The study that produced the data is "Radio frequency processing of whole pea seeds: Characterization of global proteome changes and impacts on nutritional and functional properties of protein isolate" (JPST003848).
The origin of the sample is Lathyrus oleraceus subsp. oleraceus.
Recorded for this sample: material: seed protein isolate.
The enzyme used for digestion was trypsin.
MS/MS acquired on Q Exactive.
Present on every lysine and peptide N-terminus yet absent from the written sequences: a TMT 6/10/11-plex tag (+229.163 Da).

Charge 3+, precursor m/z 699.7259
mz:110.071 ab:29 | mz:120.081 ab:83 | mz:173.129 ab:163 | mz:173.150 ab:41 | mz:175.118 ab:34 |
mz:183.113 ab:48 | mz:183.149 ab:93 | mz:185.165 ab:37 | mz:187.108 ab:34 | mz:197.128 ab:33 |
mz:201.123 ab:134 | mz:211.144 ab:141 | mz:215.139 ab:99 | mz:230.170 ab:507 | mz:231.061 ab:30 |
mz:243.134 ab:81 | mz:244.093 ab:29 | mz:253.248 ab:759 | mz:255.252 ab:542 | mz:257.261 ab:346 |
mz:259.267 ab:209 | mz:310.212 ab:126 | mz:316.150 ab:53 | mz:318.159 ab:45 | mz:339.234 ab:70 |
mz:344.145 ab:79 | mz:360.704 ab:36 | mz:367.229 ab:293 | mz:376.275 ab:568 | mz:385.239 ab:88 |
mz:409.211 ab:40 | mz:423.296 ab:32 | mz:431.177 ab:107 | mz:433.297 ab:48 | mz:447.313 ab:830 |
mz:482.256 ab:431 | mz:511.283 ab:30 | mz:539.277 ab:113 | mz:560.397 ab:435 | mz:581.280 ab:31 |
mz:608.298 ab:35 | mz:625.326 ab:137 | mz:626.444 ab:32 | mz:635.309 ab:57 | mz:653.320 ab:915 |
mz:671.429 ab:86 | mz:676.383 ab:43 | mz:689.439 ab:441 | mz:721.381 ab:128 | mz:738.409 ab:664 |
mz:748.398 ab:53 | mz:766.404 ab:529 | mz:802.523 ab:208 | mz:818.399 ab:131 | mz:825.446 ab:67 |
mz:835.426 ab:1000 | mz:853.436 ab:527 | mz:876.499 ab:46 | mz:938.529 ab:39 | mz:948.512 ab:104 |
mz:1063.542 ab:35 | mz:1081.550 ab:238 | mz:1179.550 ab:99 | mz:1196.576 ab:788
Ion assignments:
376.275 → y(1) +K
447.313 → y(2) +A
560.397 → y(3) +I
689.439 → y(4) +E
802.523 → y(5) +I
367.229 → b(1) +H
482.256 → b(2) +N[Deamidated]
539.277 → b(3) +G
653.320 → b(4) +N
766.404 → b(5) +I
853.436 → b(6) +S
1081.550 → b(8) +LD
1196.576 → b(9) +D
671.429 → y(4)-H2O
635.309 → b(4)-H2O
318.159 → b(4)-H2O²⁺
748.398 → b(5)-H2O
835.426 → b(6)-H2O
948.512 → b(7)-H2O
1063.542 → b(8)-H2O
1179.550 → b(9)-NH3
339.234 → a(1)
511.283 → a(3)
625.326 → a(4)
738.409 → a(5)
825.446 → a(6)
173.129 → int. IS-CO
183.113 → int. IS-H2O
201.123 → int. IS
215.139 → int. IE-CO
231.061 → int. DD
243.134 → int. IE
316.150 → int. SLD
344.145 → int. LDD
431.177 → int. SLDD
110.071 → imm H
230.170 → cleaved tag
Shortlist:
1) HN[Deamidated]GNISLDDVIEIAK [firm, 99%]
Mods: deamidation on N2; Precursor mass error: +1.9 ppm; Share of listed intensity explained: 76%; Measured neutral mass: 2096.156 Da